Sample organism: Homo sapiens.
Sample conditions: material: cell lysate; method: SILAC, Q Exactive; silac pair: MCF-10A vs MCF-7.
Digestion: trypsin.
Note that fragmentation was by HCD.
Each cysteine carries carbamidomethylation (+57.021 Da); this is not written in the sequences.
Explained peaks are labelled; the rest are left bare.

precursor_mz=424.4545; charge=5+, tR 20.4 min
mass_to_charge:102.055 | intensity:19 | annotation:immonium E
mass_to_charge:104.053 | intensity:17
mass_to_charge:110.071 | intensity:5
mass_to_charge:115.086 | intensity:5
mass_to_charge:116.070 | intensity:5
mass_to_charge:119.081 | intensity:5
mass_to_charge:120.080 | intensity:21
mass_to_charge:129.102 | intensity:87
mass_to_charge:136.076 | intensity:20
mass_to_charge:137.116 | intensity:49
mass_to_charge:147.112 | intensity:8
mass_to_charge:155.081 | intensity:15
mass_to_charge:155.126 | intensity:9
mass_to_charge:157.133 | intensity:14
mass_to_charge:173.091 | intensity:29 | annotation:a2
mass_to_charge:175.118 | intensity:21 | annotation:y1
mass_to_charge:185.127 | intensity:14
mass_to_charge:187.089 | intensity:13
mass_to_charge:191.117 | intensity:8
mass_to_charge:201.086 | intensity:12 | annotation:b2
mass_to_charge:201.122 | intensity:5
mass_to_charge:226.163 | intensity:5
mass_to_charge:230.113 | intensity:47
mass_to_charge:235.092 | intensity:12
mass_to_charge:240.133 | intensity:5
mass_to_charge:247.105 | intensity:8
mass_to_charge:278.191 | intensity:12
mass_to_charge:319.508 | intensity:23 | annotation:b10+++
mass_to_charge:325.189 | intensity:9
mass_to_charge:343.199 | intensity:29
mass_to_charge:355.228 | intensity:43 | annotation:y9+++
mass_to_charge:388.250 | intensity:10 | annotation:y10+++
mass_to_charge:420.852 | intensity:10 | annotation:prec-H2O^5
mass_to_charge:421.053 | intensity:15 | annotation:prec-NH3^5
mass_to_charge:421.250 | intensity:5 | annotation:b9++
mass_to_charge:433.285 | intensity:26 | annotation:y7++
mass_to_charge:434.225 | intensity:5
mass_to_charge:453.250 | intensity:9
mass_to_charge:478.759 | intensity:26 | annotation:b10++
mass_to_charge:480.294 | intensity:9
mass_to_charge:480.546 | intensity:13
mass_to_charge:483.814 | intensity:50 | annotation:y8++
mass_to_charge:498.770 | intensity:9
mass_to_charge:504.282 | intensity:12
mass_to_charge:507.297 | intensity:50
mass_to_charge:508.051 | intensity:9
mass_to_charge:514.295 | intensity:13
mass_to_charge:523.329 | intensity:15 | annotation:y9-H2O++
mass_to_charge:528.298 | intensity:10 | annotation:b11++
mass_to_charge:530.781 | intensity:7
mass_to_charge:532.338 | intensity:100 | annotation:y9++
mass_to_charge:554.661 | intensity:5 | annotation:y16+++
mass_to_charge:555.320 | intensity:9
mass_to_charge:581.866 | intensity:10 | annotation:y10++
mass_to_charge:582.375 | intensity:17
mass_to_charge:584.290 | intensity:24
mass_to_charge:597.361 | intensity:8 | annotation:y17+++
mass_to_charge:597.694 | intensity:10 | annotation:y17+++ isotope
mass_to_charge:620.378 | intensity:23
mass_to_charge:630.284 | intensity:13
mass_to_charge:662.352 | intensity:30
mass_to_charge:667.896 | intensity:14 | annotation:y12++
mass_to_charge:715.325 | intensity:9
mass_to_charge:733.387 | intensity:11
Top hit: AEKKAAGKGDVPTKRPPVLR, 99%
Modified residues: none
Theoretical neutral mass: 2117.2433 Da
Matched intensity: 40%
Cleavages seen: 10 of 19
Protein match: Large ribosomal subunit protein eL8 (RPL7A, P62424)
Taxon: Homo sapiens
Order taken from the database: A1-E2, A5-K8, K14-L19